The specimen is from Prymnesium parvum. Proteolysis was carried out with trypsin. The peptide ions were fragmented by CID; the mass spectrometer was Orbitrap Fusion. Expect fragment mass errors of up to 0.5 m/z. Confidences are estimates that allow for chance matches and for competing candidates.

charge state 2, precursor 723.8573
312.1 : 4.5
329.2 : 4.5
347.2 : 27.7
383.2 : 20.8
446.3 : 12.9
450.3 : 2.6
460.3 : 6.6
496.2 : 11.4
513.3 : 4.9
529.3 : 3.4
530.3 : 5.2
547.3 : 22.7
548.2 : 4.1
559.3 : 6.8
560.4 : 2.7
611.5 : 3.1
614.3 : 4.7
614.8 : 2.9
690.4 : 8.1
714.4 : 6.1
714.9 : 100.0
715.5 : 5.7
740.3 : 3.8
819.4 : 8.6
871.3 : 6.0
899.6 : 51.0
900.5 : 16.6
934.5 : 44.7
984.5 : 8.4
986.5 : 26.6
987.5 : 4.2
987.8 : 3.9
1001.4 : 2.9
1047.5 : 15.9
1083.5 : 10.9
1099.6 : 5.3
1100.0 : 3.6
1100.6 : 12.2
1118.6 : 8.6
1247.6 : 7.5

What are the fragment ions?
347.2 = y3, 446.3 = y4, 559.3 = y5, 690.4 = y6, 819.4 = y7, 934.5 = y8, 1047.5 = y9, 1118.6 = y10, 1247.6 = y11, 513.3 = b5, 1001.4 = b9, 312.1 = b3-17, 383.2 = b4-17, 496.2 = b5-17, 740.3 = b7-17, 871.3 = b8-17, 984.5 = b9-17, 1083.5 = b10-17, 1100.6 = b10 or y10-18, 714.9 = precursor-18^2, 560.4 = y5 iso1

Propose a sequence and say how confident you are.
QAEALDEMLVAEK
Estimated confidence: 0.99

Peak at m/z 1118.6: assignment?
The m/z 1118.6 peak is y10, meaning the last 10 residues (ALDEMLVAEK), charge 1+.

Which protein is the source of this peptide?
Adenylate kinase active site lid domain-containing protein (AB1Y20_012175, A0AB34IQF8), residues 106 to 118.